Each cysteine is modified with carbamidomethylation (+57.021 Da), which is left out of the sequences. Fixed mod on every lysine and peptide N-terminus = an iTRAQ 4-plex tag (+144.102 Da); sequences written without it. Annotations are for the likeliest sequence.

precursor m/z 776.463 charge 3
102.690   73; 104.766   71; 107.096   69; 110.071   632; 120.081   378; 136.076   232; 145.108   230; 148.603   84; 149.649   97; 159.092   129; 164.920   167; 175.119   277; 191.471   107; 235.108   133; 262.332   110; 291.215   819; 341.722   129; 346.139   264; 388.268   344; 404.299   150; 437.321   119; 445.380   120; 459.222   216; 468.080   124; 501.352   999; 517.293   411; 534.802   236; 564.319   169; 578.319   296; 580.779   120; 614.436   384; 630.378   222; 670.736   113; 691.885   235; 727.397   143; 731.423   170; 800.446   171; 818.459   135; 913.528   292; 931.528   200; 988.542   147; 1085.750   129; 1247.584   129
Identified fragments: y3 501.352 | y1 291.215 | imm H 110.071 | b3 517.293 | y4 614.436 | imm F 120.081 | b9++ 578.319 | b7-H2O 913.528 | b8++ 534.802 | b11++ 691.885 | intact tag 145.108 | b4 630.378 | b6-H2O 800.446 | b5 731.423 | y2 404.299 | b12++ 727.397 | b6 818.459
Peptide call: LMQITSLHSLNAFLLPIK, high, 99%
Modifications: only the fixed ones
Formula: C103[13C]6H183N25[15N]2O26S
Matched intensity: 60%
Stretches of unproven order: L1-Q3, L7-H8, L10-N11, F13-L14

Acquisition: Source species: Mus musculus. The sample: material: sperm; itraq mix: Cmtm4 knockout and wild type. Digestion of the proteins employed trypsin. Instrument | Q Exactive.